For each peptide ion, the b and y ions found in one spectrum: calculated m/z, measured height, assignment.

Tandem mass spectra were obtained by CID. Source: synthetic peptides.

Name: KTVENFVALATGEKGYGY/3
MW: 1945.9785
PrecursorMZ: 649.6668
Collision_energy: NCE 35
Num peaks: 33
239.103 10 y2+
329.218 1 b3+
402.166 2 y3+
409.724 4 b7++
437.701 5 y8++
445.243 4 b8++
458.261 2 b4+
459.187 5 y4+
473.219 1 y9++
501.785 13 b9++
529.761 2 y10++
537.303 22 b10++
565.280 4 y11++
572.304 2 b5+
587.282 2 y5+
587.827 30 b11++
614.814 2 y12++
616.338 3 b12++
680.859 3 b13++
716.325 11 y6+
719.372 6 b6+
744.906 24 b14++
773.346 35 y7+
818.441 9 b7+
854.949 100 b16++
859.425 2 y16++
874.394 30 y8+
883.460 61 b17++
889.478 16 b8+
909.949 2 y17++
945.431 5 y9+
1002.562 7 b9+
1073.599 13 b10+

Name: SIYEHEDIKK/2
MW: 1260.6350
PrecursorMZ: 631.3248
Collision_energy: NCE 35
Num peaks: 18
201.123 4 b2+
275.208 5 y2+
364.187 5 b3+
385.214 9 y6++
388.292 27 y3+
449.735 2 y7++
493.229 4 b4+
503.319 14 y4+
531.267 100 y8++
558.272 2 b9++
587.809 7 y9++
759.331 11 b6+
769.420 36 y6+
874.358 55 b7+
898.463 17 y7+
987.442 31 b8+
1061.526 31 y8+
1115.537 21 b9+

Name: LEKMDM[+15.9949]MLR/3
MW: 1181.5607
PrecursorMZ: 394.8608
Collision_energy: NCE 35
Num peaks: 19
175.119 3 y1+
243.134 11 b2+
251.638 1 b4++
283.643 3 y4++
288.203 6 y2+
309.152 5 b5++
341.157 3 y5++
371.229 1 b3+
382.669 8 b6++
406.677 1 y6++
419.243 9 y3+
470.724 100 y7++
502.269 1 b4+
504.732 5 b8++
535.246 65 y8++
566.279 4 y4+
617.296 3 b5+
681.306 2 y5+
812.346 4 y6+